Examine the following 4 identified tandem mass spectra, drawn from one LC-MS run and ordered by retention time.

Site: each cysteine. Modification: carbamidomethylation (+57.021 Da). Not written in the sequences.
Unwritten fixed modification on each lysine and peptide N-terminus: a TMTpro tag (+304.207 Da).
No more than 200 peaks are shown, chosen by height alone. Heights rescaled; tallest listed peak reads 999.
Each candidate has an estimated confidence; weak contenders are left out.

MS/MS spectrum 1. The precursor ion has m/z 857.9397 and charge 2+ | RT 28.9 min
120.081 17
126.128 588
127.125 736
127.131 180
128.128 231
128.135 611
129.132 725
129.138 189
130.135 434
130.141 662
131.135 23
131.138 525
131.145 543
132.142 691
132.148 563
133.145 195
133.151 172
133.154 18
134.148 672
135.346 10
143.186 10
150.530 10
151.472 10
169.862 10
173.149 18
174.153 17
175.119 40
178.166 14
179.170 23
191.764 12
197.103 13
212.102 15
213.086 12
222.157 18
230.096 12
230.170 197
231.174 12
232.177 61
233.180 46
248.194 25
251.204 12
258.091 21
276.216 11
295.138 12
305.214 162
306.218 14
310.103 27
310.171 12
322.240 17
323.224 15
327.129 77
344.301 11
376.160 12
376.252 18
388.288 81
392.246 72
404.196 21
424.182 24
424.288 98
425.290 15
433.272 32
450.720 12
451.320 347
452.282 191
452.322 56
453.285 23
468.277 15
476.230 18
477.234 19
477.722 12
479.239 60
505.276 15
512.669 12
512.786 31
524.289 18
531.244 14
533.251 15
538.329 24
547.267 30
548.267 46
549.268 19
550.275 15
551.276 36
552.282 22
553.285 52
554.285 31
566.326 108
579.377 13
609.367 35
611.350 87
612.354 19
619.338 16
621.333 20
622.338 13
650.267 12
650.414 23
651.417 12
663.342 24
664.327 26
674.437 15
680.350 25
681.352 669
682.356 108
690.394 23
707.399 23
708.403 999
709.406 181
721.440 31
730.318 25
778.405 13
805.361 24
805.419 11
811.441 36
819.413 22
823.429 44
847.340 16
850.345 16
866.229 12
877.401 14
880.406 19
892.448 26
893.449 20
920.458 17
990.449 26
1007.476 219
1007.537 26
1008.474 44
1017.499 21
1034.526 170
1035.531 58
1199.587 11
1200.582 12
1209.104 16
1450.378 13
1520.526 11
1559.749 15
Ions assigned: 120.081 (imm F) | 126.128 (reporter ion) | 127.125 (reporter ion) | 127.131 (reporter ion) | 128.128 (reporter ion) | 128.135 (reporter ion) | 129.132 (reporter ion) | 129.138 (reporter ion) | 130.135 (reporter ion) | 130.141 (reporter ion) | 131.135 (reporter ion) | 131.138 (reporter ion) | 131.145 (reporter ion) | 132.142 (reporter ion) | 132.148 (reporter ion) | 133.145 (reporter ion) | 133.151 (reporter ion) | 133.154 (reporter ion) | 134.148 (reporter ion) | 212.102 (internal PN) | 213.086 (internal DP) | 230.096 (internal PC-CO) | 258.091 (internal PC) | 305.214 (cleaved tag) | 306.218 (cleaved tag iso1) | 327.129 (internal NDP) | 424.182 (internal PNDP) | 424.288 (a1) | 425.290 (a1 iso1) | 451.320 (y1) | 452.282 (b1) | 452.322 (y1 iso1) | 453.285 (b1 iso1) | 538.329 (a2) | 566.326 (b2) | 611.350 (y2) | 612.354 (y2 iso1) | 663.342 (b3-H2O) | 664.327 (b3-NH3) | 681.352 (b3) | 682.356 (b3 iso1) | 690.394 (y3-H2O) | 708.403 (y3) | 709.406 (y3 iso1) | 778.405 (b4) | 805.419 (y4-H2O) | 823.429 (y4) | 892.448 (b5) | 893.449 (b5 iso1) | 990.449 (b6-NH3) | 1007.476 (b6) | 1008.474 (b6 iso1) | 1017.499 (y6-NH3) | 1034.526 (y6) | 1035.531 (y6 iso1)
First choice: FNDPNDPCK (prob. 99%)
Calculated monoisotopic mass: 1713.8642 Da; Share of listed intensity explained: 86%; Protein's organism: Rattus norvegicus

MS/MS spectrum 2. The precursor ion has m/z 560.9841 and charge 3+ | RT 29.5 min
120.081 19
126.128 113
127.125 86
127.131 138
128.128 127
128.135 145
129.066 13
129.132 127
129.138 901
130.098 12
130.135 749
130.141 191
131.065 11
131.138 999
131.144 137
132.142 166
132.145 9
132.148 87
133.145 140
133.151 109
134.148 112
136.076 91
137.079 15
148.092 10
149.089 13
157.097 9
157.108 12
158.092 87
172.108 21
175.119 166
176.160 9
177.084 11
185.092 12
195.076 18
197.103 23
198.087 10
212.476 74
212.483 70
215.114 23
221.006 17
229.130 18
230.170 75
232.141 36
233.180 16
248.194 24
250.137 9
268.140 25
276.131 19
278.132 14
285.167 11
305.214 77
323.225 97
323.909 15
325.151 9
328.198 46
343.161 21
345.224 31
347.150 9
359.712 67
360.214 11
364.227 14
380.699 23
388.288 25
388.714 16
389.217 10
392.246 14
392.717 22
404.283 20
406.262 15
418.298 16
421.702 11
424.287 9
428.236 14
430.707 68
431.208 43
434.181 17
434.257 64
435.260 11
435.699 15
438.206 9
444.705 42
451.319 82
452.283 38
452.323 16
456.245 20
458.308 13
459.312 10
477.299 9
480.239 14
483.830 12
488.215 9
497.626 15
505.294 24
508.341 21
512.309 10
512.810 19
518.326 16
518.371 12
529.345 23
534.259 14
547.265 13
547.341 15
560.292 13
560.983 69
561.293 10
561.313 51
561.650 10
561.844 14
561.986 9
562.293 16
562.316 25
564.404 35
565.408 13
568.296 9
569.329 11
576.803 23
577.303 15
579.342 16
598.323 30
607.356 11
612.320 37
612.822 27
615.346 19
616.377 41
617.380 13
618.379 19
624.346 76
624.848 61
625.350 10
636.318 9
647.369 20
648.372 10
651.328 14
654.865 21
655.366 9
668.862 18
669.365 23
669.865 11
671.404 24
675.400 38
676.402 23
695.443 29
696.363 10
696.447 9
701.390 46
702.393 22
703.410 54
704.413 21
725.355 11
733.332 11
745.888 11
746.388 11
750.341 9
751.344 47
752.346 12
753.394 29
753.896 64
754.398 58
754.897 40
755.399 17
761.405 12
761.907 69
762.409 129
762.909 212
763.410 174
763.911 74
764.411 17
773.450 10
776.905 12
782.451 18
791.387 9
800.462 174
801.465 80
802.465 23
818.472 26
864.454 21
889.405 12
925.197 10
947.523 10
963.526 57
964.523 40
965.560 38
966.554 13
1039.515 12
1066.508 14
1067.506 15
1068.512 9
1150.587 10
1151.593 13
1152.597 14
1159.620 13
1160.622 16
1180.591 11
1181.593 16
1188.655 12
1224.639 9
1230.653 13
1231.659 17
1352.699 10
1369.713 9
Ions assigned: 126.128 (reporter ion) | 127.125 (reporter ion) | 127.131 (reporter ion) | 128.128 (reporter ion) | 128.135 (reporter ion) | 129.132 (reporter ion) | 129.138 (reporter ion) | 130.135 (reporter ion) | 130.141 (reporter ion) | 131.138 (reporter ion) | 131.144 (reporter ion) | 132.142 (reporter ion) | 132.145 (reporter ion) | 132.148 (reporter ion) | 133.145 (reporter ion) | 133.151 (reporter ion) | 134.148 (reporter ion) | 136.076 (imm Y) | 137.079 (imm Y iso1) | 157.108 (y1-H2O) | 158.092 (y1-NH3) | 175.119 (y1) | 215.114 (y2-NH3) | 232.141 (y2) | 285.167 (internal AGR) | 305.214 (cleaved tag) | 328.198 (y3-NH3) | 343.161 (internal PSSA) | 345.224 (y3) | 359.712 (b4 2+) | 360.214 (b4 2+ iso1) | 406.262 (a1) | 434.257 (b1) | 435.260 (b1 iso1) | 456.245 (internal PSSAL) | 458.308 (y4) | 477.299 (a2) | 505.294 (b2) | 529.345 (y5) | 560.983 (p 3+) | 561.313 (p 3+ iso1) | 561.650 (p 3+ iso2) | 561.986 (p 3+ iso3) | 569.329 (internal PSSALL) | 576.803 (b8 2+) | 577.303 (b8 2+ iso1) | 612.320 (b9 2+) | 612.822 (b9 2+ iso1) | 615.346 (y12-H2O 2+) | 616.377 (y6) | 617.380 (y6 iso1) | 624.346 (y12 2+) | 624.848 (y12 2+ iso1) | 625.350 (y12 2+ iso2) | 668.862 (b10 2+) | 669.365 (b10 2+ iso1) | 669.865 (b10 2+ iso2) | 701.390 (b4-NH3) | 702.393 (b4-NH3 iso1) | 703.410 (y7) | 704.413 (y7 iso1) | 782.451 (y8-H2O) | 800.462 (y8) | 801.465 (y8 iso1) | 802.465 (y8 iso2) | 864.454 (b5-NH3) | 963.526 (y9) | 964.523 (y9 iso1) | 1152.597 (b8) | 1159.620 (y11-NH3) | 1160.622 (y11-NH3 iso1) | 1230.653 (y12-NH3) | 1231.659 (y12-NH3 iso1)
First choice: EAGRYPSSALLGR (prob. 99%)
Calculated monoisotopic mass: 1679.9280 Da; Share of listed intensity explained: 67%; Protein's organism: Rattus norvegicus

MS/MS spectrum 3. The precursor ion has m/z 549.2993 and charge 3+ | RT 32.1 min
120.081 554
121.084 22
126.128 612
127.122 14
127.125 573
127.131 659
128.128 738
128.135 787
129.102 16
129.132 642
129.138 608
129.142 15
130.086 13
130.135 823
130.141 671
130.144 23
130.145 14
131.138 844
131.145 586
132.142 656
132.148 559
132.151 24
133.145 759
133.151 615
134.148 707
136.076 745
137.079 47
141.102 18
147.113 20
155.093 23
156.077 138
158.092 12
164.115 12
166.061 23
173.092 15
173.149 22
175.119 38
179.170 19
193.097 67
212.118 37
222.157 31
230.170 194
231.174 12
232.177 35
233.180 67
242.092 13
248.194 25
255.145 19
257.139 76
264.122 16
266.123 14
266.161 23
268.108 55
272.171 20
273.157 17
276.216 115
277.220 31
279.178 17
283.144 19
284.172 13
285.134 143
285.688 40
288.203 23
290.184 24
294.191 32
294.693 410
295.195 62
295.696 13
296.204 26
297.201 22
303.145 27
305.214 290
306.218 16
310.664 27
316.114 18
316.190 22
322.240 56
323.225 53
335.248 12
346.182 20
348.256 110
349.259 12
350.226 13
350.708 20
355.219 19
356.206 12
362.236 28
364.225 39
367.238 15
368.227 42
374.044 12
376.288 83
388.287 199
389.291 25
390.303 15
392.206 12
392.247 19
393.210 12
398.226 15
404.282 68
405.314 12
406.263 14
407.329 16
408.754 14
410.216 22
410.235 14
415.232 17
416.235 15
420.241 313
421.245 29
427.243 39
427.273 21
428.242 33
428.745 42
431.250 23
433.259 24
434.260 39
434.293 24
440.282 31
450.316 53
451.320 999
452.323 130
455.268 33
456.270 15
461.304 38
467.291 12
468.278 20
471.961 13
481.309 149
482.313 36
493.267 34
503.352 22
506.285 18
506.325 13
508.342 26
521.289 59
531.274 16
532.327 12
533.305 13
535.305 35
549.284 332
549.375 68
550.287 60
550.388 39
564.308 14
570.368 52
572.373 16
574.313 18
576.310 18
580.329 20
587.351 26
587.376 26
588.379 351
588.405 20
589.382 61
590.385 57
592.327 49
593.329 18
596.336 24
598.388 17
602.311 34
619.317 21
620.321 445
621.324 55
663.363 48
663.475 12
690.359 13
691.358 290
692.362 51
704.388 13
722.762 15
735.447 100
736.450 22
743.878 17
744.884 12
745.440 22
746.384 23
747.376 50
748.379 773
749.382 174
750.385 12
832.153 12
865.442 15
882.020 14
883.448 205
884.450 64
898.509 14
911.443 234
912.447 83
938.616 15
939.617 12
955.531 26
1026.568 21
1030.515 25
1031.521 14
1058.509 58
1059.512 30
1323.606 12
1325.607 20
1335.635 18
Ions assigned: 120.081 (imm F) | 121.084 (imm F iso1) | 126.128 (reporter ion) | 127.122 (reporter ion) | 127.125 (reporter ion) | 127.131 (reporter ion) | 128.128 (reporter ion) | 128.135 (reporter ion) | 129.132 (reporter ion) | 129.138 (reporter ion) | 129.142 (reporter ion) | 130.135 (reporter ion) | 130.141 (reporter ion) | 130.144 (reporter ion) | 130.145 (reporter ion) | 131.138 (reporter ion) | 131.145 (reporter ion) | 132.142 (reporter ion) | 132.148 (reporter ion) | 132.151 (reporter ion) | 133.145 (reporter ion) | 133.151 (reporter ion) | 134.148 (reporter ion) | 136.076 (imm Y) | 137.079 (imm Y iso1) | 257.139 (internal FH-CO) | 285.134 (internal FH) | 294.693 (y2 2+) | 295.195 (y2 2+ iso1) | 295.696 (y2 2+ iso2) | 305.214 (cleaved tag) | 306.218 (cleaved tag iso1) | 368.227 (y3 2+) | 392.247 (a1) | 420.241 (b1) | 421.245 (b1 iso1) | 434.293 (y1-NH3) | 451.320 (y1) | 452.323 (y1 iso1) | 521.289 (a2) | 531.274 (b2-H2O) | 570.368 (y2-H2O) | 588.379 (y2) | 589.382 (y2 iso1) | 592.327 (a3) | 593.329 (a3 iso1) | 602.311 (b3-H2O) | 620.321 (b3) | 621.324 (b3 iso1) | 663.363 (a4) | 691.358 (b4) | 692.362 (b4 iso1) | 735.447 (y3) | 736.450 (y3 iso1) | 748.379 (b5) | 749.382 (b5 iso1) | 750.385 (b5 iso2) | 883.448 (a6) | 884.450 (a6 iso1) | 898.509 (y4) | 911.443 (b6) | 912.447 (b6 iso1) | 955.531 (y5) | 1026.568 (y6) | 1030.515 (a7) | 1031.521 (a7 iso1) | 1058.509 (b7) | 1059.512 (b7 iso1)
First choice: DEAAGYFHK (prob. 99%)
Calculated monoisotopic mass: 1644.8757 Da; Share of listed intensity explained: 81%

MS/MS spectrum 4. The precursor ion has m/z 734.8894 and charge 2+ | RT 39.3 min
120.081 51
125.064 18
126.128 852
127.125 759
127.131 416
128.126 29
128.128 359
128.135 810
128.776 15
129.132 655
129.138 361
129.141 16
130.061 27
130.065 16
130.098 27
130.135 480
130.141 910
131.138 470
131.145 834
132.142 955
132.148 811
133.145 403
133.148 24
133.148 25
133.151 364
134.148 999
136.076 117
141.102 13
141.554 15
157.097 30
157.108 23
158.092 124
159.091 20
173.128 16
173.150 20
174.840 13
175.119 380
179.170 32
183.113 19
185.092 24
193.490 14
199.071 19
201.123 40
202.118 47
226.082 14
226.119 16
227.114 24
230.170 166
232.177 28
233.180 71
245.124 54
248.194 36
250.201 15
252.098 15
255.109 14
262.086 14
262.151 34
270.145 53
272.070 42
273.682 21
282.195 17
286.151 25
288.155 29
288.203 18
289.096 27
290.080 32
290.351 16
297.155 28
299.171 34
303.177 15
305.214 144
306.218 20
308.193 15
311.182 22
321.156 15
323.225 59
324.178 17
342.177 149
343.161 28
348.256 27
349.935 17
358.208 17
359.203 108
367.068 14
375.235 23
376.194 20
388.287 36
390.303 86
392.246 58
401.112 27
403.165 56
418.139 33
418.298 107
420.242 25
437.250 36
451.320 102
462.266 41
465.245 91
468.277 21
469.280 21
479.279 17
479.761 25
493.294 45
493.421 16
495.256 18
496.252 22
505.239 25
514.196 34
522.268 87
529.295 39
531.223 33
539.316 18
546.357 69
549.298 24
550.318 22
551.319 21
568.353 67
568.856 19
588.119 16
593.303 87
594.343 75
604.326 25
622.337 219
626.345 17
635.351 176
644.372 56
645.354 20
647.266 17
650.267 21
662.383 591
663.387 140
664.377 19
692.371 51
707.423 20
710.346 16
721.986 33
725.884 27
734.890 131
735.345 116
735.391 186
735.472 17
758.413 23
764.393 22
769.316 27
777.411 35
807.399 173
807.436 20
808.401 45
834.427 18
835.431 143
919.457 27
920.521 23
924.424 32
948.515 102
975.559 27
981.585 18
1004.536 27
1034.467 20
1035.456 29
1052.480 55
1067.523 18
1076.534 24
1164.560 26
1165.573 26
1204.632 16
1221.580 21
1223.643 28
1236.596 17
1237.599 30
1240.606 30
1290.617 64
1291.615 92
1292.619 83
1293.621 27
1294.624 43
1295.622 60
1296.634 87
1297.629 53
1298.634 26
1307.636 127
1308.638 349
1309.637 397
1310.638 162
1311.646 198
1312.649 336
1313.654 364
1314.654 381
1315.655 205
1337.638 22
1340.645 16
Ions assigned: 126.128 (reporter ion) | 127.125 (reporter ion) | 127.131 (reporter ion) | 128.126 (reporter ion) | 128.128 (reporter ion) | 128.135 (reporter ion) | 129.132 (reporter ion) | 129.138 (reporter ion) | 129.141 (reporter ion) | 130.135 (reporter ion) | 130.141 (reporter ion) | 131.138 (reporter ion) | 131.145 (reporter ion) | 132.142 (reporter ion) | 132.148 (reporter ion) | 133.145 (reporter ion) | 133.148 (reporter ion) | 133.148 (reporter ion) | 133.151 (reporter ion) | 134.148 (reporter ion) | 157.108 (y1-H2O) | 158.092 (y1-NH3) | 175.119 (y1) | 245.124 (y2-NH3) | 262.151 (y2) | 270.145 (internal LSS-H2O) | 288.155 (internal LSS) | 305.214 (cleaved tag) | 306.218 (cleaved tag iso1) | 343.161 (internal QVD) | 358.208 (y3-NH3) | 375.235 (y3) | 437.250 (a1) | 462.266 (y4) | 465.245 (b1) | 549.298 (y5) | 593.303 (b2) | 644.372 (y6-H2O) | 645.354 (y6-NH3) | 662.383 (y6) | 663.387 (y6 iso1) | 664.377 (a3) | 692.371 (b3) | 725.884 (p-H2O 2+) | 734.890 (p 2+) | 735.391 (p 2+ iso1) | 777.411 (y7) | 807.399 (b4) | 808.401 (b4 iso1) | 1004.536 (y9) | 1076.534 (b7-H2O)
First choice: CQVDLSSLSR (prob. 99%)
Calculated monoisotopic mass: 1467.7676 Da; Share of listed intensity explained: 64%; Protein's organism: Rattus norvegicus

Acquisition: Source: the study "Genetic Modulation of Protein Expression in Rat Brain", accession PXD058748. The sample originates from Rattus norvegicus. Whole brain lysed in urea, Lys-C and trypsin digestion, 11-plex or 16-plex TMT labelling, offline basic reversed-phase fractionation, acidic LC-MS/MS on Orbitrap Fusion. The sample: material: whole brain. The digestion used trypsin. Note that the data were acquired on Orbitrap Fusion with HCD fragmentation.